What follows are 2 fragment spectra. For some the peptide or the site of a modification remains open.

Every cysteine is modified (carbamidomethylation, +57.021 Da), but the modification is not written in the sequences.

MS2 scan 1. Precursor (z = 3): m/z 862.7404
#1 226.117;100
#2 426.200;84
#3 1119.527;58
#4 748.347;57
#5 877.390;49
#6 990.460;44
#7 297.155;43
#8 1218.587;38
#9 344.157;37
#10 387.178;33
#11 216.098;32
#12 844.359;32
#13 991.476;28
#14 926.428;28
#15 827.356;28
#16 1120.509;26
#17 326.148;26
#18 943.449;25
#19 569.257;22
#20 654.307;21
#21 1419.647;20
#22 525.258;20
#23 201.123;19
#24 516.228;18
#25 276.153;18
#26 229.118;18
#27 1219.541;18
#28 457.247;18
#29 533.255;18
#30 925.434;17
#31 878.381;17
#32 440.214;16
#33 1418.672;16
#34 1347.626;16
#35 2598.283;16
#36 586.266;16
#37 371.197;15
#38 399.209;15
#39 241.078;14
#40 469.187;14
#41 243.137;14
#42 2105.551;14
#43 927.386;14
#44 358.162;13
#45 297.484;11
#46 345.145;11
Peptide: NTQLEEEVPQAEVELESQQEEK, probability 99%
Formula: C107H172N28O46 | Share of listed intensity explained: 74% | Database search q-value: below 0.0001 | Source protein: Conserved domain protein (SP_0097, A0A0H2UMX9) | Residues: 45-66 | Order not fixed by the main ion series: N1-T2, P9-Q10, S17-Q18, Q19-E20, E21-K22
Peak labels:
| m/z | ion |
|---|---|
| 226.12 | internal PQ |
| 426.20 | internal PQAE |
| 1119.53 | y9 |
| 748.35 | y6 |
| 877.39 | y7 |
| 990.46 | y8 |
| 297.16 | internal PQA |
| 1218.59 | y10 |
| 344.16 | b3 |
| 216.10 | b2 |
| 844.36 | b7 |
| 926.43 | b8-NH3 |
| 827.36 | b7-NH3 |
| 326.15 | b3-H2O |
| 943.45 | b8 |
| 569.26 | b5-NH3 |
| 654.31 | internal PQAEVE |
| 201.12 | internal EV-CO |
| 516.23 | y4-NH3 |
| 276.15 | y2 |
| 229.12 | internal EV |
| 457.25 | b4 |
| 533.26 | y4 |
| 925.43 | b8-H2O |
| 440.21 | b4-NH3 |
| 1418.67 | y12 |
| 1347.63 | y11 |
| 358.16 | internal EEV |

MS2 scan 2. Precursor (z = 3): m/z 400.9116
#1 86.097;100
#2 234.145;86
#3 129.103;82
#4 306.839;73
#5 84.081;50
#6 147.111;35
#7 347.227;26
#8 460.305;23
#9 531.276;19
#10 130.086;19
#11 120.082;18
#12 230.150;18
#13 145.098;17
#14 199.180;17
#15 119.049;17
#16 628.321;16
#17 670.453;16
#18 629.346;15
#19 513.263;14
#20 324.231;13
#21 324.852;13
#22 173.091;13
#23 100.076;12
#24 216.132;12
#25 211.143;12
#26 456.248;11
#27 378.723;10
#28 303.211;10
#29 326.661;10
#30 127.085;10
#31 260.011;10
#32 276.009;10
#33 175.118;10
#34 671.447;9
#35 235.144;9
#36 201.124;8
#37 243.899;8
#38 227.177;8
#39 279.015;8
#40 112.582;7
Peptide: ATTKEPLLISK, probability 70% / ATTKEPLLLSK, probability 30%
These differ only by I and L, which have the same mass.
Peak labels under the best match:
| m/z | ion |
|---|---|
| 86.10 | Imm-L/I |
| 234.15 | y2 |
| 129.10 | y1-H2O |
| 84.08 | Imm-K-NH3 |
| 147.11 | y1 |
| 347.23 | y3 |
| 460.31 | y4 |
| 531.28 | b5 |
| 130.09 | y1-NH3 |
| 230.15 | internal TK |
| 145.10 | a2 |
| 628.32 | b6 |
| 670.45 | y6 |
| 513.26 | b5-H2O |
| 173.09 | b2 |
| 216.13 | y2-H2O |
| 211.14 | internal PL |
| 201.12 | internal IS |

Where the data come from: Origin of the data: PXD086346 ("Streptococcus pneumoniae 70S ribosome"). Species sampled: Streptococcus pneumoniae TIGR4. Sample conditions: strain: TIGR4; material: purified 70S ribosome; genotype: wild type; extract: in-gel trypsin digest, three gel slices. The peptides come from proteins digested with trypsin. The instrument in this experiment was Q Exactive HF.